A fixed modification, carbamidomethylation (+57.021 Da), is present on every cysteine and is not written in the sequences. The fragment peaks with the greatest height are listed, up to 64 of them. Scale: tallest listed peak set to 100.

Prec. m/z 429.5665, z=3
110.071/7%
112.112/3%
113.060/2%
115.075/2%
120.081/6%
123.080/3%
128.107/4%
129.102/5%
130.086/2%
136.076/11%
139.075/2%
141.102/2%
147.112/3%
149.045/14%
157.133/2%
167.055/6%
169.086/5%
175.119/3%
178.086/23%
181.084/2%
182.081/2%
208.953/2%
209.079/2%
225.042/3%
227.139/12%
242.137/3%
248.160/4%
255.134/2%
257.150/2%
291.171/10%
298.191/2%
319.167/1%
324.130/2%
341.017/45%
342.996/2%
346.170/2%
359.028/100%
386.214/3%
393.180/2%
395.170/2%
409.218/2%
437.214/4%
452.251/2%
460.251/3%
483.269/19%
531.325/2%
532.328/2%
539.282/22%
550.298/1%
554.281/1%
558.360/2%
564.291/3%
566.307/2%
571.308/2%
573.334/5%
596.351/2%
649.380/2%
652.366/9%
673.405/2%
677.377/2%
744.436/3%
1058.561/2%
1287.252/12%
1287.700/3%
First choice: (+26.02)-DLLDAHIPPGGR
Match probability: 40%
Also possible: none found
Ions assigned: 483.27 = y5 | 227.14 = a2 | 110.07 = immonium H | 175.12 = y1 | 242.14 = y5++ | 386.21 = y4 | 255.13 = b2 | 596.35 = y6 | 346.17 = b6++ | 554.28 = b5

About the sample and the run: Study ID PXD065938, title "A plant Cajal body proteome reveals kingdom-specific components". Species: Nicotiana benthamiana. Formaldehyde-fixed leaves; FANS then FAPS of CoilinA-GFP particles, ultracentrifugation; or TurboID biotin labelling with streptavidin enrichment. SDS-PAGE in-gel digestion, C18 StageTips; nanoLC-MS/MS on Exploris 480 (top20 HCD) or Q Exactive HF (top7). Conditions of this sample: material: leaf nuclear fractions and isolated Cajal bodies; extract: fluorescence-activated sorted nuclei and particles, crosslink reversed; method: label-free, Orbitrap Exploris 480, top20 HCD; pooled peak list. Proteolysis was carried out with trypsin. Charge deconvolution was applied to those fragments whose charge was readable.